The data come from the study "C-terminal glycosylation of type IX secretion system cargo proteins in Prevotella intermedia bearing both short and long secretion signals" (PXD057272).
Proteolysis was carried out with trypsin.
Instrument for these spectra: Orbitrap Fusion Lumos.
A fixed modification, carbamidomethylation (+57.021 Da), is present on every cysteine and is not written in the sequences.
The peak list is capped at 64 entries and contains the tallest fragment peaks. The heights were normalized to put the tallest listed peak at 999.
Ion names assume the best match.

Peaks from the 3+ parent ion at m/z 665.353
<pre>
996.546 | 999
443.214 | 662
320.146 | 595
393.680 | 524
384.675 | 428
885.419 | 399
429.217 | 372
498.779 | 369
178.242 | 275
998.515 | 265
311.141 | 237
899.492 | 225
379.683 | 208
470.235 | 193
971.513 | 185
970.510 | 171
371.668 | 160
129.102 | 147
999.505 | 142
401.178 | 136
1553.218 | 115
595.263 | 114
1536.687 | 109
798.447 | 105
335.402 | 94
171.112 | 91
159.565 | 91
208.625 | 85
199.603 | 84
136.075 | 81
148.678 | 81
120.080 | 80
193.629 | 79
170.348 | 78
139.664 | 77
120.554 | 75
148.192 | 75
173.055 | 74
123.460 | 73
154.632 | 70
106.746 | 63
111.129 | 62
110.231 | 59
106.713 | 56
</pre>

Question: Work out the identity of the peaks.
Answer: y4 (470.235) | y7 (798.447) | y8 (899.492) | y9 (996.546) | y9^2 (498.779) | b3 (401.178) | b5^2 (320.146) | b6^2 (393.680) | b7 (885.419) | b7^2 (443.214) | b8 (998.515) | y1-H2O (129.102) | b5-H2O^2 (311.141) | b6-H2O^2 (384.675) | a8 (970.510) | immonium F (120.080) | a8 isotope (971.513)

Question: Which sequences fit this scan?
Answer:
#1 REDHTFVLPTSIKHEGK (prob. 0.98)

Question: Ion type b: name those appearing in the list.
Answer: b3, b5, b6, b7 and b8.

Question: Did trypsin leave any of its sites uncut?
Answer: Missed cleavage count: 2; located after R1 and K13.

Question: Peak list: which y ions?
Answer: y4, y7, y8 and y9.